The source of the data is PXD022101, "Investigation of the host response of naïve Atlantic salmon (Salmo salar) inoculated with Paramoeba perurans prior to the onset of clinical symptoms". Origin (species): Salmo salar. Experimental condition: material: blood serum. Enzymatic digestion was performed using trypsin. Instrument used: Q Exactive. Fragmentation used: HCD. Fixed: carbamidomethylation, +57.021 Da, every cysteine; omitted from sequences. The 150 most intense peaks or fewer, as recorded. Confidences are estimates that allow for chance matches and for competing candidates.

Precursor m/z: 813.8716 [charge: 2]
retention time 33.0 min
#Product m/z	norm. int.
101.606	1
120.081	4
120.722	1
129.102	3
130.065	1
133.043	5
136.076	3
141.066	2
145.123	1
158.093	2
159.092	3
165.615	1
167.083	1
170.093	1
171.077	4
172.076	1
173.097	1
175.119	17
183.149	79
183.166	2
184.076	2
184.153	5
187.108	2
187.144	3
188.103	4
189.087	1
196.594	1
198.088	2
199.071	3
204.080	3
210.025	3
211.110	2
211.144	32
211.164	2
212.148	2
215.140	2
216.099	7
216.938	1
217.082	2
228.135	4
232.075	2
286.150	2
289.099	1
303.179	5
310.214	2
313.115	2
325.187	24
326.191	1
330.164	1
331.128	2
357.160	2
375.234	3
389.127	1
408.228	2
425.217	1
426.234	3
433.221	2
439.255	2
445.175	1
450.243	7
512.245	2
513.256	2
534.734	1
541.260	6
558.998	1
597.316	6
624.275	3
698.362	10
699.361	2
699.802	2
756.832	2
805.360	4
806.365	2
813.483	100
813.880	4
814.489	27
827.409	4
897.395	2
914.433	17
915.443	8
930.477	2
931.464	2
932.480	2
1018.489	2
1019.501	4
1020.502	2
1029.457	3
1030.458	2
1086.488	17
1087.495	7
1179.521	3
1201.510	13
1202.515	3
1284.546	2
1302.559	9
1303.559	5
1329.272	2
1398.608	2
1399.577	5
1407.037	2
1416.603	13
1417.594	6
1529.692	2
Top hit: PLNTDGDSETFFQR
ID confidence: 0.99
PTMs: none | Molecular formula: C70H103N19O26 | Calculated monoisotopic mass: 1625.7322 Da | Precursor error: -2.2 ppm | Share of listed intensity explained: 60% | Backbone bonds with an ion: 13 of 13 | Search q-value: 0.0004 | Taxon: Salmo salar | Measured neutral mass: 1625.729 Da
Fragment ions: 120.081: F immonium; 158.093: y1-NH3; 175.119: y1; 183.149: a2; 184.153: a2+i; 188.103: int(NT-CO); 189.087: int(TD-CO); 198.088: int(NT-H2O); 199.071: int(TD-H2O); 211.144: b2; 212.148: b2+i; 216.099: int(NT); 217.082: int(TD); 228.135: int(LN); 286.150: y2-NH3; 303.179: y2; 313.115: int(NTD-H2O); 325.187: b3; 326.191: b3+i; 331.128: int(NTD); 389.127: int(TDGD); 408.228: b4-H2O; 426.234: b4; 433.221: y3-NH3; 450.243: y3; 534.734: y9-H2O^2; 541.260: b5; 597.316: y4; 698.362: y5; 699.361: y5+i; 699.802: y12-H2O^2; 756.832: y13-NH3^2; 805.360: p-NH3^2; 827.409: y6; 914.433: y7; 915.443: y7+i; 1029.457: y8; 1030.458: y8+i; 1086.488: y9; 1087.495: y9+i; 1201.510: y10; 1202.515: y10+i; 1284.546: y11-H2O; 1302.559: y11; 1303.559: y11+i; 1398.608: y12-H2O; 1399.577: y12-NH3; 1416.603: y12; 1529.692: y13